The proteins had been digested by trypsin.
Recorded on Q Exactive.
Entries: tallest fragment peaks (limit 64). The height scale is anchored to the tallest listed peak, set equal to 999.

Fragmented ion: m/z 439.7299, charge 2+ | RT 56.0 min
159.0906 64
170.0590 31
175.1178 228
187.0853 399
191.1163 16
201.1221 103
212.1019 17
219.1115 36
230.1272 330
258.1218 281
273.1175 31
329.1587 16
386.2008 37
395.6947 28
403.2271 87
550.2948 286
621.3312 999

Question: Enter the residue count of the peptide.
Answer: It contains 7 residues.

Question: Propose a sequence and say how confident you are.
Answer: AWAFLDR - strong, 95%

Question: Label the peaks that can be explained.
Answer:
imm(W): 159.0906
y1: 175.1178
internal AF-28: 191.1163
internal AF: 219.1115
a2: 230.1272
b2: 258.1218
y2-17: 273.1175
b3: 329.1587
y3-17: 386.2008
y6-17^2: 395.6947
y3: 403.2271
y4: 550.2948
y5: 621.3312

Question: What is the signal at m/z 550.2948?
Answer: m/z 550.2948 represents y4, namely the last 4 residues (FLDR), charge 1+.

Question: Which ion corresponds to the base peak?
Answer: m/z 621.3312, ion y5, the last 5 residues (AFLDR), charge 1+.